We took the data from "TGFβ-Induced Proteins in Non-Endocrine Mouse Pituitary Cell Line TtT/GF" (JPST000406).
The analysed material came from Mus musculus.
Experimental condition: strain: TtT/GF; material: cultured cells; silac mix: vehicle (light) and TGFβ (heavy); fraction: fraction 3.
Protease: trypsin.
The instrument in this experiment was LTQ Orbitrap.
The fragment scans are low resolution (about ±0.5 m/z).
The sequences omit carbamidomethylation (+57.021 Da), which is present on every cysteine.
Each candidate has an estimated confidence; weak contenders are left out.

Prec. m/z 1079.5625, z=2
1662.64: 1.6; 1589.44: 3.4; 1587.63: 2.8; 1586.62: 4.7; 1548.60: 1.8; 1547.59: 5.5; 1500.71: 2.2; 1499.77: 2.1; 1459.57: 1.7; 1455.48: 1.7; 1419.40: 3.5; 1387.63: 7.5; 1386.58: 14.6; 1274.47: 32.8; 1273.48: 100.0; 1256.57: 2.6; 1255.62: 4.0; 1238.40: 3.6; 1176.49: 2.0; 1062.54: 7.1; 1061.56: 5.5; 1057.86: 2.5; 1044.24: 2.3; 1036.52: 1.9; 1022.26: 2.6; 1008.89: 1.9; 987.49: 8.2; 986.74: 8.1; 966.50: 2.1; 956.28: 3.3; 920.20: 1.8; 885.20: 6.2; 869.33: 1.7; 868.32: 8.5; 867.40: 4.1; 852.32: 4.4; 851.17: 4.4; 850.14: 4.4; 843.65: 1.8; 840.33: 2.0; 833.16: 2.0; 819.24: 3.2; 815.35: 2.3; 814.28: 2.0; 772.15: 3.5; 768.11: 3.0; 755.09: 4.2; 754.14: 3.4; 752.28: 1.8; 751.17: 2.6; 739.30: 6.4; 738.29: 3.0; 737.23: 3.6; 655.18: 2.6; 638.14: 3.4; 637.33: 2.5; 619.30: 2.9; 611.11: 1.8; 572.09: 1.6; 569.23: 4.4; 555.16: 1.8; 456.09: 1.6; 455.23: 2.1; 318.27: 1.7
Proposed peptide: NNEDVSIIPPLFTVSVDHR(+6)
ID confidence: probable, 90%
Runners-up: n/a
Modified residues: a heavy SILAC label on R19
Molecular formula: C89[13C]6H150N26O31
Calculated mass: 2157.1162 Da
Explained intensity: 59%
Bonds covered: 5 of 18
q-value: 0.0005
Protein: Translocon-associated protein subunit delta (Ssr4, Q62186)
Taxon: Mus musculus
Residues whose order the peaks leave open: N1-V5, P9-F12, T13-R19
Annotated peaks:
1662.64: 1.6 "none"; 1589.44: 3.4 "none"; 1587.63: 2.8 "y(14) 13C"; 1586.62: 4.7 "y(14)"; 1548.60: 1.8 "none"; 1547.59: 5.5 "none"; 1500.71: 2.2 "y(13) 13C"; 1499.77: 2.1 "y(13)"; 1459.57: 1.7 "none"; 1455.48: 1.7 "none"; 1419.40: 3.5 "none"; 1387.63: 7.5 "y(12) 13C"; 1386.58: 14.6 "y(12)"; 1274.47: 32.8 "y(11) 13C"; 1273.48: 100.0 "y(11)"; 1256.57: 2.6 "none"; 1255.62: 4.0 "y(11)-H2O"; 1238.40: 3.6 "none"; 1176.49: 2.0 "none"; 1062.54: 7.1 "none"; 1061.56: 5.5 "none"; 1057.86: 2.5 "none"; 1044.24: 2.3 "none"; 1036.52: 1.9 "none"; 1022.26: 2.6 "none"; 1008.89: 1.9 "none"; 987.49: 8.2 "none"; 986.74: 8.1 "none"; 966.50: 2.1 "none"; 956.28: 3.3 "none"; 920.20: 1.8 "none"; 885.20: 6.2 "b(8)"; 869.33: 1.7 "b(8)-NH3 13C"; 868.32: 8.5 "b(8)-NH3"; 867.40: 4.1 "none"; 852.32: 4.4 "none"; 851.17: 4.4 "none"; 850.14: 4.4 "none"; 843.65: 1.8 "none"; 840.33: 2.0 "none"; 833.16: 2.0 "none"; 819.24: 3.2 "y(7)"; 815.35: 2.3 "none"; 814.28: 2.0 "none"; 772.15: 3.5 "b(7)"; 768.11: 3.0 "none"; 755.09: 4.2 "b(7)-NH3"; 754.14: 3.4 "b(7)-H2O"; 752.28: 1.8 "none"; 751.17: 2.6 "none"; 739.30: 6.4 "none"; 738.29: 3.0 "none"; 737.23: 3.6 "none"; 655.18: 2.6 "none"; 638.14: 3.4 "none"; 637.33: 2.5 "y(11)^2"; 619.30: 2.9 "none"; 611.11: 1.8 "none"; 572.09: 1.6 "b(5)"; 569.23: 4.4 "none"; 555.16: 1.8 "none"; 456.09: 1.6 "none"; 455.23: 2.1 "none"; 318.27: 1.7 "none"